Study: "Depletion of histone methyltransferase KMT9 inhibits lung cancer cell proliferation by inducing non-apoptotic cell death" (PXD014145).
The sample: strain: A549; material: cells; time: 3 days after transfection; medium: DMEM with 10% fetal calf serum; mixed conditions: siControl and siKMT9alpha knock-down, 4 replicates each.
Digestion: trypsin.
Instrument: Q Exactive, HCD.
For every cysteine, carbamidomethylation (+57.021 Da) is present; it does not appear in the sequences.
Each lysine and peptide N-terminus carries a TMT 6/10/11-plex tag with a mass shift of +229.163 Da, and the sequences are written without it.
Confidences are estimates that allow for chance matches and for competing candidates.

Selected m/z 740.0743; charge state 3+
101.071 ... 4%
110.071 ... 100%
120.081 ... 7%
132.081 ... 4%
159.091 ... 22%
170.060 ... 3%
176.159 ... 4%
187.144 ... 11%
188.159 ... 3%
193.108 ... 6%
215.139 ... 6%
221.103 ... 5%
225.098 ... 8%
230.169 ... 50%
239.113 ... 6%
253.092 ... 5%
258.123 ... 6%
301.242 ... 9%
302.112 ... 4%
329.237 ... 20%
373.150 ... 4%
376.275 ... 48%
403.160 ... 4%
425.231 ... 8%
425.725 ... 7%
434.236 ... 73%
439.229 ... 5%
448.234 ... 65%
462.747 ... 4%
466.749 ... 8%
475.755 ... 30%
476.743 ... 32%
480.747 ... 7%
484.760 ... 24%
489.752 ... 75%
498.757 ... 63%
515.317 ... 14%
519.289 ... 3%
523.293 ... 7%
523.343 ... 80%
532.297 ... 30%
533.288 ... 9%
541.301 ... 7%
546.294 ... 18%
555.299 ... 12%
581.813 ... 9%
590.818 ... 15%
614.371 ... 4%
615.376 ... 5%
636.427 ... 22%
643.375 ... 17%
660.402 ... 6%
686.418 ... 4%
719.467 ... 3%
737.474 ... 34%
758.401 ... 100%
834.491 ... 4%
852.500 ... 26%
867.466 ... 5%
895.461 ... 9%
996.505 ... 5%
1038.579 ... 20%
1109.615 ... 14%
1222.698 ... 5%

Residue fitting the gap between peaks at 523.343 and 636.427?
The peaks are 113.084 apart, matching leucine or isoleucine (L/I) with residue mass 113.084.

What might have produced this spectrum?
VWQDHTLAWDTIFK
Confidence: 0.99

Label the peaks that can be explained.
  376.275 y1
  523.343 y2
  636.427 y3
  737.474 y4
  852.500 y5
  1038.579 y6
  1222.698 y8
  329.237 b1
  515.317 b2
  643.375 b3
  758.401 b4
  895.461 b5
  448.234 b5++
  996.505 b6
  498.757 b6++
  555.299 b7++
  590.818 b8++
  719.467 y4-H2O
  834.491 y5-H2O
  439.229 b5-H2O++
  489.752 b6-H2O++
  546.294 b7-H2O++
  581.813 b8-H2O++
  301.242 a1
  615.376 a3
  867.466 a5
  187.144 TL-CO internal
  215.139 TL internal
  221.103 HT-H2O internal
  225.098 DH-CO internal
  239.113 HT internal
  253.092 DH internal
  258.123 AW internal
  302.112 WD internal
  373.150 AWD internal
  403.160 WDT internal
  101.071 imm Q
  110.071 imm H
  120.081 imm F
  159.091 imm W
  230.169 tag ion

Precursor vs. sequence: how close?
Theoretical m/z 740.0735; mass error +1.0 ppm.

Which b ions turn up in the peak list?
b1, b2, b3, b4, b5, b6, b7 and b8.